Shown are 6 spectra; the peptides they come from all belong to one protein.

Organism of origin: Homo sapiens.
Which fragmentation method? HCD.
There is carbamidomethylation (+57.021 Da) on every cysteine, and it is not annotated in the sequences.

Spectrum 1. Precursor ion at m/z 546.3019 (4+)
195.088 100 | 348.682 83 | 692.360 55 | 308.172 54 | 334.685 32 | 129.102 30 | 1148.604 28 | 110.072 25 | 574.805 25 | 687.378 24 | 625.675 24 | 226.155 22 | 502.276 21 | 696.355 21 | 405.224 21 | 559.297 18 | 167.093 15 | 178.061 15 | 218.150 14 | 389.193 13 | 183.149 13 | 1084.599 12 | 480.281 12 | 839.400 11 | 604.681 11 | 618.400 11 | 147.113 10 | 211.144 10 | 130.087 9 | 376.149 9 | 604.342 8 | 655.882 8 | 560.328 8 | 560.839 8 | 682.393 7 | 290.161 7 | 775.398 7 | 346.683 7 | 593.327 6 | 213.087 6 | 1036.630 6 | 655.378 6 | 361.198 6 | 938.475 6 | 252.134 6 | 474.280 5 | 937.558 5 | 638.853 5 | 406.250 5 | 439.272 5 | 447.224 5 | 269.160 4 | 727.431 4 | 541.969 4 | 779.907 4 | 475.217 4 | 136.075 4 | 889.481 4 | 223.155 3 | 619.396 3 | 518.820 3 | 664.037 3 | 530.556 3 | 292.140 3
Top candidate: GHIPPGHIPKPIVM(ox)PDYVAK
Certainty: high
Assignments: 147.113 (y1) | 218.150 (y2) | 480.281 (y4) | 692.360 (y6) | 346.683 (y6²⁺) | 839.400 (y7) | 1148.604 (y10) | 574.805 (y10²⁺) | 638.853 (y11²⁺) | 687.378 (y12²⁺) | 541.969 (y14³⁺) | 889.481 (y16²⁺) | 593.327 (y16³⁺) | 625.675 (y17³⁺) | 195.088 (b2) | 308.172 (b3) | 405.224 (b4) | 502.276 (b5) | 559.297 (b6) | 696.355 (b7) | 348.682 (b7²⁺) | 129.102 (y1-H2O) | 130.087 (y1-NH3) | 775.398 (y7-CH4SO) | 1084.599 (y10-CH4SO) | 655.378 (y12-CH4SO²⁺) | 290.161 (b3-H2O) | 167.093 (a2) | 474.280 (a5) | 183.149 (internal-IP-CO) | 211.144 (internal-IP) | 213.087 (internal-PD) | 226.155 (internal-PK) | 252.134 (internal-PPG) | 292.140 (internal-PGH) | 376.149 (internal-PDY) | 389.193 (internal-PPGH) | 475.217 (internal-PDYV) | 682.393 (internal-PKPIVM(ox)) | 110.072 (immonium H) | 136.075 (immonium Y) | 655.882 (y12-CH4SO²⁺ isotope)

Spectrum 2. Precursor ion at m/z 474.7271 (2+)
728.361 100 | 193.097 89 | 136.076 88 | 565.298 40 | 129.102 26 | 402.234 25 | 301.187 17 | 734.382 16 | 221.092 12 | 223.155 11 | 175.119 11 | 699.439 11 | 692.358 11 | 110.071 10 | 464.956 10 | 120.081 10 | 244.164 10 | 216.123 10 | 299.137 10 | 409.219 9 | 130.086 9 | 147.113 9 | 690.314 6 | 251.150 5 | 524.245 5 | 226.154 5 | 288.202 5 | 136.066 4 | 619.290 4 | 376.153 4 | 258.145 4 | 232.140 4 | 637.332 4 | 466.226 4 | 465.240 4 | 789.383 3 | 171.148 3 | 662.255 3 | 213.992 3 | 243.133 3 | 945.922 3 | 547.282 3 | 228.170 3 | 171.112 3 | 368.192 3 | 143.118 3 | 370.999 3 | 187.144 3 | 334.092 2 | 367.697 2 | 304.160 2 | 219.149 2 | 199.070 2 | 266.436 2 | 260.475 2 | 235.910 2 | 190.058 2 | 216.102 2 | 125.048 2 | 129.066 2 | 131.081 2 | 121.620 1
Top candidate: GYYYTGPK
Certainty: high
Assignments: 147.113 (y1) | 244.164 (y2) | 301.187 (y3) | 402.234 (y4) | 565.298 (y5) | 728.361 (y6) | 221.092 (b2) | 129.102 (y1-H2O) | 130.086 (y1-NH3) | 226.154 (y2-H2O) | 547.282 (y5-H2O) | 193.097 (a2) | 136.076 (immonium Y)

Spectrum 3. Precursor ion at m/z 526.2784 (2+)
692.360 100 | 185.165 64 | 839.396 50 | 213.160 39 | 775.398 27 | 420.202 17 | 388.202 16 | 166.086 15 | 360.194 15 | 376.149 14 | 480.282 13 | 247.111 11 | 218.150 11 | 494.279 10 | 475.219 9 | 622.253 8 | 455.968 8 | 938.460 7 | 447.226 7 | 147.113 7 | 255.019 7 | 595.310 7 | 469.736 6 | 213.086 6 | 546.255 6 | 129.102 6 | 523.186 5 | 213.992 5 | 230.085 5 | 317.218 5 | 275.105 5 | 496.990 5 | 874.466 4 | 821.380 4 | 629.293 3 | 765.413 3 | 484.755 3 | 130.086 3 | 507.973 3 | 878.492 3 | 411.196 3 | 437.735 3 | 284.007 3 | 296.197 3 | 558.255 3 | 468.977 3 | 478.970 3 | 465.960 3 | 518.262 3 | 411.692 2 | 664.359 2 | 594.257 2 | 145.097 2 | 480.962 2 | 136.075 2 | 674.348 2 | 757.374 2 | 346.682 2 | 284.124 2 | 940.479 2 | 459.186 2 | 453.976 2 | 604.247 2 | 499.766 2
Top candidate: IVM(ox)PDYVAK
Certainty: high
Assignments: 147.113 (y1) | 218.150 (y2) | 317.218 (y3) | 480.282 (y4) | 595.310 (y5) | 692.360 (y6) | 346.682 (y6²⁺) | 839.396 (y7) | 420.202 (y7²⁺) | 938.460 (y8) | 469.736 (y8²⁺) | 213.160 (b2) | 360.194 (b3) | 129.102 (y1-H2O) | 130.086 (y1-NH3) | 674.348 (y6-H2O) | 775.398 (y7-CH4SO) | 821.380 (y7-H2O) | 388.202 (y7-CH4SO²⁺) | 411.196 (y7-H2O²⁺) | 411.692 (y7-NH3²⁺) | 874.466 (y8-CH4SO) | 437.735 (y8-CH4SO²⁺) | 296.197 (b3-CH4SO) | 185.165 (a2) | 494.279 (p-CH4SO²⁺) | 213.086 (internal-PD) | 247.111 (internal-VM(ox)) | 376.149 (internal-PDY) | 475.219 (internal-PDYV) | 523.186 (internal-M(ox)PDY) | 546.255 (internal-PDYVA) | 136.075 (immonium Y)

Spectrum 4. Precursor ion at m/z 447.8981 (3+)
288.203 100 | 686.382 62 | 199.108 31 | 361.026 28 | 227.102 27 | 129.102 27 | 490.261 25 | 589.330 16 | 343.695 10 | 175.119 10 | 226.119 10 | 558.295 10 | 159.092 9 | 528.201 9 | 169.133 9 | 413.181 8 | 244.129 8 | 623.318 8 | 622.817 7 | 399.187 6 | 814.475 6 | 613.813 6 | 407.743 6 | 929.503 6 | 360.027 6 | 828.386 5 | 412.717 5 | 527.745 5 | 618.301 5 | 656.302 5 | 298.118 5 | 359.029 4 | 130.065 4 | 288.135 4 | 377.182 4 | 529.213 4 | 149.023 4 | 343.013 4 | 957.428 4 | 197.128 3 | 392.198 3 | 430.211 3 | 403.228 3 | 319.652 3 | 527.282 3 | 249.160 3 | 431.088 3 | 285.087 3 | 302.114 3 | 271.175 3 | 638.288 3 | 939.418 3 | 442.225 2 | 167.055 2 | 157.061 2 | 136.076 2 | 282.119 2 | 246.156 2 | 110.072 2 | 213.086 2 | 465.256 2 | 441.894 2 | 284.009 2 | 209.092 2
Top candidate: PEWDKPVSDIR
Certainty: high
Assignments: 175.119 (y1) | 288.203 (y2) | 403.228 (y3) | 490.261 (y4) | 589.330 (y5) | 686.382 (y6) | 343.695 (y6²⁺) | 814.475 (y7) | 407.743 (y7²⁺) | 929.503 (y8) | 465.256 (y8²⁺) | 558.295 (y9²⁺) | 622.817 (y10²⁺) | 227.102 (b2) | 413.181 (b3) | 656.302 (b5) | 377.182 (b6²⁺) | 527.745 (b9²⁺) | 271.175 (y2-NH3) | 613.813 (y10-H2O²⁺) | 209.092 (b2-H2O) | 638.288 (b5-H2O) | 319.652 (b5-H2O²⁺) | 199.108 (a2) | 441.894 (p-H2O³⁺) | 442.225 (p-NH3³⁺) | 169.133 (internal-PV-CO) | 197.128 (internal-PV) | 244.129 (internal-DK) | 302.114 (internal-WD) | 399.187 (internal-PVSD) | 430.211 (internal-WDK) | 159.092 (immonium W) | 623.318 (y10²⁺ isotope)

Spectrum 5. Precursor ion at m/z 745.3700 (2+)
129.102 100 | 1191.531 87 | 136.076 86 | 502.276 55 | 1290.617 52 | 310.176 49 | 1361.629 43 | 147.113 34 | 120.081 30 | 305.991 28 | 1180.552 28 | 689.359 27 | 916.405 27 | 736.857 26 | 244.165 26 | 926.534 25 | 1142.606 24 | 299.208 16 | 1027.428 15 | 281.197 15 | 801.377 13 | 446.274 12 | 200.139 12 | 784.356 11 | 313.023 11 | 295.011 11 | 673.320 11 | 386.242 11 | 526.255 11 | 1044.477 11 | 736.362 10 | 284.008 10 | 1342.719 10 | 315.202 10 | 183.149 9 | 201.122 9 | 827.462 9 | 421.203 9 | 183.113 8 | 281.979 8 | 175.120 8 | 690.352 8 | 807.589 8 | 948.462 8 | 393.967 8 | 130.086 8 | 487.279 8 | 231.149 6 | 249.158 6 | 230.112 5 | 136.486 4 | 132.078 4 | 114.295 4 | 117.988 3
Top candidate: KAVFQDQFSEYK
Certainty: high
Assignments: 147.113 (y1) | 310.176 (y2) | 526.255 (y4) | 673.320 (y5) | 801.377 (y6) | 916.405 (y7) | 1044.477 (y8) | 1191.531 (y9) | 1290.617 (y10) | 1361.629 (y11) | 200.139 (b2) | 299.208 (b3) | 446.274 (b4) | 689.359 (b6) | 1180.552 (b10) | 129.102 (y1-H2O) | 130.086 (y1-NH3) | 421.203 (y3-H2O) | 784.356 (y6-NH3) | 1027.428 (y8-NH3) | 183.113 (b2-NH3) | 281.197 (b3-H2O) | 736.362 (p-H2O²⁺) | 736.857 (p-NH3²⁺) | 120.081 (immonium F) | 136.076 (immonium Y)

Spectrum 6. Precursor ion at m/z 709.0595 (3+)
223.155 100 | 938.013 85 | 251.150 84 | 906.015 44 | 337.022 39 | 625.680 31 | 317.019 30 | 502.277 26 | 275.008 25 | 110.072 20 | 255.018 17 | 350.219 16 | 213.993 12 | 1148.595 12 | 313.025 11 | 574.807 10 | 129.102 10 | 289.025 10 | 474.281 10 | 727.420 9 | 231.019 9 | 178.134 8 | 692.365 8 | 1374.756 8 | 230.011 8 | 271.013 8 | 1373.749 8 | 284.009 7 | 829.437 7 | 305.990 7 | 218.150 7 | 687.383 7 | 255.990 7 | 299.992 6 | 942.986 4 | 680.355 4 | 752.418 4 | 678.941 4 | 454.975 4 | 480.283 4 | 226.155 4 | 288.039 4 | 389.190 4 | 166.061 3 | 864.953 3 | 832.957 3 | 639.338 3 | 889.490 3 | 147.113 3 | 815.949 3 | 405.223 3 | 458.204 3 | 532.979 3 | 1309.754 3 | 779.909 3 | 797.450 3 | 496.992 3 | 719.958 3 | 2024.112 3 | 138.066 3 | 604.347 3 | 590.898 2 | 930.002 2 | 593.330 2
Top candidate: HIPPGHIPKPIVM(ox)PDYVAK
Certainty: high
Assignments: 147.113 (y1) | 218.150 (y2) | 480.283 (y4) | 692.365 (y6) | 1148.595 (y10) | 574.807 (y10²⁺) | 1373.749 (y12) | 687.383 (y12²⁺) | 889.490 (y16²⁺) | 593.330 (y16³⁺) | 938.013 (y17²⁺) | 625.680 (y17³⁺) | 251.150 (b2) | 502.277 (b5) | 639.338 (b6) | 752.418 (b7) | 129.102 (y1-H2O) | 1309.754 (y12-CH4SO) | 906.015 (y17-CH4SO²⁺) | 223.155 (a2) | 474.281 (a5) | 226.155 (internal-PK) | 405.223 (internal-PGHI) | 110.072 (immonium H) | 1374.756 (y12 isotope)

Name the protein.
MARVEL domain-containing protein 2 (MARVELD2, Q8N4S9).

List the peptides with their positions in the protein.
PEWDKPVSDIR (97-107), GYYYTGPK (245-252), GHIPPGHIPKPIVMPDYVAK (426-445), HIPPGHIPKPIVMPDYVAK (427-445), IVMPDYVAK (437-445), KAVFQDQFSEYK (459-470).

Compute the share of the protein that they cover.
Covered: 51 of 558 residues = 9%.